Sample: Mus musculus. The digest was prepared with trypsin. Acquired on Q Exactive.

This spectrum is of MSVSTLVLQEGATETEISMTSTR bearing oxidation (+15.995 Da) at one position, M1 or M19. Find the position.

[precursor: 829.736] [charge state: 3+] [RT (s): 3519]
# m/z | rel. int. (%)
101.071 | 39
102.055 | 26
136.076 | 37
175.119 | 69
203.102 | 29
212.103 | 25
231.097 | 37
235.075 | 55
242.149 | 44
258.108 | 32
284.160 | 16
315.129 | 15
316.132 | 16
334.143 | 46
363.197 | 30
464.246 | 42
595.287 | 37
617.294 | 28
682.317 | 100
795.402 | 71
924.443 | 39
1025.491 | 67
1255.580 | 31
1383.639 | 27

What is seen for y6 at 682.317, y7 at 795.402 and y9 at 1025.491 fits M1 and does not fit M19. Modification site M1, peptide M[+15.9949]SVSTLVLQEGATETEISMTSTR.

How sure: firm
Annotation: 175.119 -> y1 | 363.197 -> y3 | 464.246 -> y4 | 595.287 -> y5 | 682.317 -> y6 | 795.402 -> y7 | 924.443 -> y8 | 1025.491 -> y9 | 1255.580 -> y11 | 1383.639 -> y13 | 235.075 -> b2 | 334.143 -> b3 | 316.132 -> b3-H2O | 617.294 -> b6-H2O | 203.102 -> int(TE-CO) | 231.097 -> int(TE) | 242.149 -> int(LQ) | 258.108 -> int(QE) | 315.129 -> int(QEG) | 101.071 -> Q immonium | 102.055 -> E immonium